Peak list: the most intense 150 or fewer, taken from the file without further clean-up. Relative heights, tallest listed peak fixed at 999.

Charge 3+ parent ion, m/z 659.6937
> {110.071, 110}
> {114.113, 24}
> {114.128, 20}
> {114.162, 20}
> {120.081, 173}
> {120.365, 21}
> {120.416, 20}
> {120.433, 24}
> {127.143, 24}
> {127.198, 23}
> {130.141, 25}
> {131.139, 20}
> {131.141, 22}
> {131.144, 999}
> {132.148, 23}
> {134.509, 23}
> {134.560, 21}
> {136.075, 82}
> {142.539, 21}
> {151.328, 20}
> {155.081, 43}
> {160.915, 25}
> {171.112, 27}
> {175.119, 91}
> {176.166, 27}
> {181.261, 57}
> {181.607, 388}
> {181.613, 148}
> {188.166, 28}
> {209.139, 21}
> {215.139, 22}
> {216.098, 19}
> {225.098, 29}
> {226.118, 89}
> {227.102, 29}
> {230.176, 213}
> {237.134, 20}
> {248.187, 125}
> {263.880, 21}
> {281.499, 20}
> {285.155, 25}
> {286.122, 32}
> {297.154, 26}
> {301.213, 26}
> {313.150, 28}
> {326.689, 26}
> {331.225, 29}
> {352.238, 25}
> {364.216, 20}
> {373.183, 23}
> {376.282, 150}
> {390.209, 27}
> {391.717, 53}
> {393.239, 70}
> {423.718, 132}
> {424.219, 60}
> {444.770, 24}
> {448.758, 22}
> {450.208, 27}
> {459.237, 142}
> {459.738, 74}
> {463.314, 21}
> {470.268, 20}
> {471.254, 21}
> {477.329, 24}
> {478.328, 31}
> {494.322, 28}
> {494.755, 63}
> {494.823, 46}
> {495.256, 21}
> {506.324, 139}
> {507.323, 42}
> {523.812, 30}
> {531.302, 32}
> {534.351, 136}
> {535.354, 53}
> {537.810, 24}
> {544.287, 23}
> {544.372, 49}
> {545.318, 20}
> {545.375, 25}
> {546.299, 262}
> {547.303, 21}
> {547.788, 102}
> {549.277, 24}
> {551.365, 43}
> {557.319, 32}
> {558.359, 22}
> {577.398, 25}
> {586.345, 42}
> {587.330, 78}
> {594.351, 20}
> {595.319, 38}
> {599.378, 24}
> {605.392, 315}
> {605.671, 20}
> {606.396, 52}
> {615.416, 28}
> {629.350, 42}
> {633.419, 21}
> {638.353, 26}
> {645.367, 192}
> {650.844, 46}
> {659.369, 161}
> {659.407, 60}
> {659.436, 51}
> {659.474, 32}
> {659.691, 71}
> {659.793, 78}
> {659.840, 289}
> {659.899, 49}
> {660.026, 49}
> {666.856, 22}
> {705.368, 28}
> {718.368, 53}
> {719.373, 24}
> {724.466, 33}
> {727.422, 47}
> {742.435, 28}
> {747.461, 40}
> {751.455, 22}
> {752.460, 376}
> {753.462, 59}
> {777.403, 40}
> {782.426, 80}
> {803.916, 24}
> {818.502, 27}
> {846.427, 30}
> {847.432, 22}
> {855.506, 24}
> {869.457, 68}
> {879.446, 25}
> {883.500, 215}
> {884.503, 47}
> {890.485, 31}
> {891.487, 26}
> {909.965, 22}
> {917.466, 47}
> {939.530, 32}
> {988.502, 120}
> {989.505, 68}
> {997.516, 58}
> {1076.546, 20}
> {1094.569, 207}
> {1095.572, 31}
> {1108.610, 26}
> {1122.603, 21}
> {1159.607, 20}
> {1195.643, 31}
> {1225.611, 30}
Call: (+229.16)-YLVFMPGASHVGVSQR (very high, 99%)
Mods: a TMT 6/10/11-plex tag on the N-terminus
Chemical formula: C87[13C]4H142N23[15N]O23S
Calculated monoisotopic mass: 1976.0505 Da
Explained intensity: 45%
Bond coverage: 10 of 15
Protein: Ribonuclease G (rng, P0A9J2)
Residues: 129-144
Neutral mass: 1976.059 Da
Order not shown by the fragments: Y1-V3, G7-A8, G12-V13, S14-Q15
Labelled peaks:
mz,ion
175.119,y1
390.209,y3
546.299,y5
645.367,y6
782.426,y7
391.717,y7++
869.457,y8
997.516,y10
1094.569,y11
547.788,y11++
1225.611,y12
605.392,b3
752.460,b4
883.500,b5
1108.610,b8
1195.643,b9
666.856,b10++
373.183,y3-NH3
478.328,a2
659.691,parent+++
155.081,internal-PG
209.139,internal-HV-CO
216.098,internal-SQ
225.098,internal-SH
226.118,internal-PGA
237.134,internal-HV
286.122,internal-MPG
313.150,internal-PGAS
450.208,internal-PGASH
549.277,internal-PGASHV
110.071,immonium H
120.081,immonium F
136.075,immonium Y
130.141,reporter
131.139,reporter
131.141,reporter
131.144,reporter
132.148,reporter M+1
547.303,y5 M+1
606.396,b3 M+1
753.462,b4 M+1
884.503,b5 M+1
1095.572,y11 M+1

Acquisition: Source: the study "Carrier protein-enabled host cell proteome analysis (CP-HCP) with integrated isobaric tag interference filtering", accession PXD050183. The specimen is from Escherichia coli. Proteins were digested with trypsin. Instrument: Orbitrap Fusion; fragmentation: HCD.